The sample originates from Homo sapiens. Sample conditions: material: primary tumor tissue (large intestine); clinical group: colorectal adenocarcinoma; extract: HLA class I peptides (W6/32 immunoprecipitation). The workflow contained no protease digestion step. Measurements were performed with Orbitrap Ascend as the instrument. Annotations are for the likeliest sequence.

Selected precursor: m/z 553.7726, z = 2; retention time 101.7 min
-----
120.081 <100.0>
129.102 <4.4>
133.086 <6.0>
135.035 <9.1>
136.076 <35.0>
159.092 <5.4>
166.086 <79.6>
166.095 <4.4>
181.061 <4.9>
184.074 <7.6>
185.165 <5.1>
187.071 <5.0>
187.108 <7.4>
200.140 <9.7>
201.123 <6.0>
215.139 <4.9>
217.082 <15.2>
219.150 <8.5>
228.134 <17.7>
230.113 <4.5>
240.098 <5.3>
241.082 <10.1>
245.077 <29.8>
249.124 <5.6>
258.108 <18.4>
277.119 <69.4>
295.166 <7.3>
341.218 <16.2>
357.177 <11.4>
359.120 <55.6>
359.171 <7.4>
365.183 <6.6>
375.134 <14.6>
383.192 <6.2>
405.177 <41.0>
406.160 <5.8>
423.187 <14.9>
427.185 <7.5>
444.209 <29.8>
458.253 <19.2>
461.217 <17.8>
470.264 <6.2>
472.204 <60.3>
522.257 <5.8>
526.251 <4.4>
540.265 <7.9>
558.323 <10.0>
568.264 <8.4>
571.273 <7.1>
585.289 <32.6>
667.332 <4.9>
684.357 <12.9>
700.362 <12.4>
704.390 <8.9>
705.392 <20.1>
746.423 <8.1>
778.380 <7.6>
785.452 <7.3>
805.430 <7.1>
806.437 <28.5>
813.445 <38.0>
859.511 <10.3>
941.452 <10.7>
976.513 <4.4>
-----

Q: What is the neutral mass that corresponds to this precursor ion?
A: 1105.531 Da [(m/z − 1.00728) × 2].

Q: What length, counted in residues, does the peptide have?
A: It contains 9 residues.

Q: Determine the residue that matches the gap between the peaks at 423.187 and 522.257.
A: The residue matching the gap of 99.070 is valine (V), residue mass 99.068.

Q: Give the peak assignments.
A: 166.09 -> y1, 423.19 -> y3, 522.26 -> y4, 245.08 -> b2, 359.12 -> b3, 472.20 -> b4, 585.29 -> b5, 684.36 -> b6, 941.45 -> b8, 277.12 -> y2-H2O, 405.18 -> y3-H2O, 406.16 -> y3-NH3, 568.26 -> b5-NH3, 667.33 -> b6-NH3, 217.08 -> a2, 444.21 -> a4, 200.14 -> int. NI-CO, 228.13 -> int. NI, 230.11 -> int. QE-CO, 240.10 -> int. QE-H2O, 258.11 -> int. QE, 341.22 -> int. NIL, 357.18 -> int. ENI, 470.26 -> int. ENIL, 120.08 -> imm F

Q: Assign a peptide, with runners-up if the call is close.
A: DENILVQEF, 0.99

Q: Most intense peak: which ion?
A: What appears at m/z 120.081 is imm F, namely the immonium ion of phenylalanine.

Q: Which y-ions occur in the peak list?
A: y1, y3 and y4.

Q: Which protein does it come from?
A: Tyrosine-protein kinase JAK2 (JAK2, O60674), residues 620 to 628.